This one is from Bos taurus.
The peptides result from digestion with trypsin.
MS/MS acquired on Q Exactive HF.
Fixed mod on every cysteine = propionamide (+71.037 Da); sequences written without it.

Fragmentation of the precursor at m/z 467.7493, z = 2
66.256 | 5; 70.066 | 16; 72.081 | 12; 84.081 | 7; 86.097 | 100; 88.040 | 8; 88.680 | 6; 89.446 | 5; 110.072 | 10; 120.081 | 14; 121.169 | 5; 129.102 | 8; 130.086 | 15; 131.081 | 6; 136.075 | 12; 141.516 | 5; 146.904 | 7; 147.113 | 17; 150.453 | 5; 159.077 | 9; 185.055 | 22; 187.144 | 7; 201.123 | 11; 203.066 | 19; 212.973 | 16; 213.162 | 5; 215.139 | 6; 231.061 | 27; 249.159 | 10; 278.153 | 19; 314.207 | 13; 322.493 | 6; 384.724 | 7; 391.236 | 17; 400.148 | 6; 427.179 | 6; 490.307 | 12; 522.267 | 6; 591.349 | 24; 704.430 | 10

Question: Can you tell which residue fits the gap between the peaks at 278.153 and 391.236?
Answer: The distance between the peaks is 113.083, which fits the residue mass of leucine or isoleucine (L/I), 113.084.

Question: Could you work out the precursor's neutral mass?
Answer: Taking the proton mass 1.00728 off the m/z and then multiplying by 2 gives 933.484 Da.

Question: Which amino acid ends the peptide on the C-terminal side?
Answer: Lysine, symbol K.

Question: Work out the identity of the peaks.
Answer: [(72.081, "V immonium"), (84.081, "K-NH3 immonium"), (86.097, "L/I immonium"), (88.040, "a1"), (129.102, "y1-H2O"), (130.086, "y1-NH3"), (147.113, "y1"), (187.144, "internal-LT-CO"), (201.123, "internal-TV"), (203.066, "a2"), (215.139, "internal-LT"), (231.061, "b2"), (278.153, "y2"), (314.207, "internal-LTV"), (391.236, "y3"), (427.179, "b4-H2O"), (490.307, "y4"), (591.349, "y5"), (704.430, "y6")]

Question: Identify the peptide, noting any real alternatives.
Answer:
* DDLTVLMK (confidence 99%)

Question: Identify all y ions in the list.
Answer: y1, y2, y3, y4, y5 and y6.

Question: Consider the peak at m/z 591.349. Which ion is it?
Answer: For m/z 591.349, the assignment is y5: the last 5 residues (TVLMK), charge 1+.

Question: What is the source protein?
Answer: Vacuolar protein sorting 13 homolog C (VPS13C, E1BPX1), residues 1872 to 1879.